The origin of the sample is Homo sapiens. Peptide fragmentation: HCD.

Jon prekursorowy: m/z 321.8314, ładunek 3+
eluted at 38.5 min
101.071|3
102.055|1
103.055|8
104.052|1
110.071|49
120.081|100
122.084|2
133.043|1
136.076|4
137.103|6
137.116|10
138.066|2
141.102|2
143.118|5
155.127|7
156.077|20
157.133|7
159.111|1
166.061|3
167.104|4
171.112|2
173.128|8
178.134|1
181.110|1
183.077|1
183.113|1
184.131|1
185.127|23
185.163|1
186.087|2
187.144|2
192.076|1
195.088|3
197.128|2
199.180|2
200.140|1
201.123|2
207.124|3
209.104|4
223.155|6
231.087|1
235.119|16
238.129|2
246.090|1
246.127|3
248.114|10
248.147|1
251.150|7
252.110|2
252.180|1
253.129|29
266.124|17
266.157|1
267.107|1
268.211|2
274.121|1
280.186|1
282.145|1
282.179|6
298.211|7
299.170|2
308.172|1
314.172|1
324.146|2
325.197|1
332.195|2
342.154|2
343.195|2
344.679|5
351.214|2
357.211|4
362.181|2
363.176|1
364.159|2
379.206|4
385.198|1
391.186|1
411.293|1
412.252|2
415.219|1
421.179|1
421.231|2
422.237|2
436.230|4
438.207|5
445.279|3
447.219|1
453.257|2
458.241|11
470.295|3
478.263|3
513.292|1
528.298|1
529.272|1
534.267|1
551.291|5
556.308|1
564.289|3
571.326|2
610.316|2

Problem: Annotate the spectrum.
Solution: 156.08 -> y1+, 253.13 -> y2+, 438.21 -> y4+, 551.29 -> y5+, 344.68 -> y6++, 138.07 -> y1-H2O+, 235.12 -> y2-H2O+, 363.18 -> y3-H2O+, 364.16 -> y3-NH3+, 421.18 -> y4-NH3+, 534.27 -> y5-NH3+, 143.12 -> int(LG-CO), 171.11 -> int(LG), 181.11 -> int(AH-CO), 186.09 -> int(GQ), 209.10 -> int(AH), 223.16 -> int(HL-CO), 251.15 -> int(HL), 266.12 -> int(GAH), 299.17 -> int(LGQ), 308.17 -> int(HLG), 379.21 -> int(GAHL), 436.23 -> int(HLGQ), 101.07 -> imm Q, 110.07 -> imm H, 120.08 -> imm F

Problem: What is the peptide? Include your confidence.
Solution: FGAHLGQPH (prob. 99%)

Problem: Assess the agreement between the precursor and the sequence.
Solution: Theory gives m/z 321.8314; the error is then +0.1 ppm.